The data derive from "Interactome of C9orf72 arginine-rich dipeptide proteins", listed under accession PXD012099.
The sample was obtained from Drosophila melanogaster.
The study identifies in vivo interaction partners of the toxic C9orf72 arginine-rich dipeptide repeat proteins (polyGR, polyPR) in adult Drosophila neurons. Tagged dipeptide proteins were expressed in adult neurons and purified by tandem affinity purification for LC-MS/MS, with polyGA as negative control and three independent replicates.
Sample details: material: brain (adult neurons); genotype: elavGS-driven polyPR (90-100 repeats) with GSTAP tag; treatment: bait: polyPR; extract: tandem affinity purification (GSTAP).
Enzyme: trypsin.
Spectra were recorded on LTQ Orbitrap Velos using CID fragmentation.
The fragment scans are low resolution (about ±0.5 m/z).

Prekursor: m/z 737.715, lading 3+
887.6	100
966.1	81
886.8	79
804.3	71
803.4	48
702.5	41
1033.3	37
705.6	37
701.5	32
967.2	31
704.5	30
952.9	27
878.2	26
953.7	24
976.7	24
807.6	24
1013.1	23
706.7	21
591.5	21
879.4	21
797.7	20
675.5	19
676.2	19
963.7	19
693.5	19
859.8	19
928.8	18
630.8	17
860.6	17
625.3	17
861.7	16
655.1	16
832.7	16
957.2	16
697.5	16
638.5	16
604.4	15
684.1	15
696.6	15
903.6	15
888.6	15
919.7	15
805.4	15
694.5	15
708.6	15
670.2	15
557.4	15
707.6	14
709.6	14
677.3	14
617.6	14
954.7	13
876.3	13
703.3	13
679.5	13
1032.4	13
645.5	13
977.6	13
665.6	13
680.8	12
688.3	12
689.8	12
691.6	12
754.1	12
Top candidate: GH(cam)VIDGVSEFPLVVSDEVQK
Match probability: 0.10
Other contenders: (cam)-GHVIDGVSEFPLVVSDEVQK [0.10]; GHVID(cam)GVSEFPLVVSDEVQK [0.05]; GHVIDGVSE(cam)FPLVVSDEVQK [0.05]
Measured neutral mass: 2210.123 Da
Fragment annotation for the leading candidate:
887.6	100 = unassigned
966.1	81 = unassigned
886.8	79 = unassigned
804.3	71 = y7
803.4	48 = unassigned
702.5	41 = unassigned
1033.3	37 = b19(2+)
705.6	37 = y6
701.5	32 = unassigned
967.2	31 = unassigned
704.5	30 = b13(2+)
952.9	27 = unassigned
878.2	26 = unassigned
953.7	24 = unassigned
976.7	24 = unassigned
807.6	24 = unassigned
1013.1	23 = unassigned
706.7	21 = y6 13C
591.5	21 = unassigned
879.4	21 = unassigned
797.7	20 = b15(2+)
675.5	19 = unassigned
676.2	19 = unassigned
963.7	19 = unassigned
693.5	19 = unassigned
859.8	19 = unassigned
928.8	18 = unassigned
630.8	17 = y11(2+)
860.6	17 = unassigned
625.3	17 = unassigned
861.7	16 = unassigned
655.1	16 = b12(2+)
832.7	16 = unassigned
957.2	16 = unassigned
697.5	16 = unassigned
638.5	16 = unassigned
604.4	15 = unassigned
684.1	15 = unassigned
696.6	15 = unassigned
903.6	15 = y8
888.6	15 = unassigned
919.7	15 = b17(2+)
805.4	15 = y7 13C
694.5	15 = unassigned
708.6	15 = unassigned
670.2	15 = unassigned
557.4	15 = y10(2+)
707.6	14 = unassigned
709.6	14 = unassigned
677.3	14 = unassigned
617.6	14 = unassigned
954.7	13 = unassigned
876.3	13 = unassigned
703.3	13 = unassigned
679.5	13 = unassigned
1032.4	13 = unassigned
645.5	13 = unassigned
977.6	13 = unassigned
665.6	13 = unassigned
680.8	12 = unassigned
688.3	12 = unassigned
689.8	12 = unassigned
691.6	12 = unassigned
754.1	12 = b14(2+)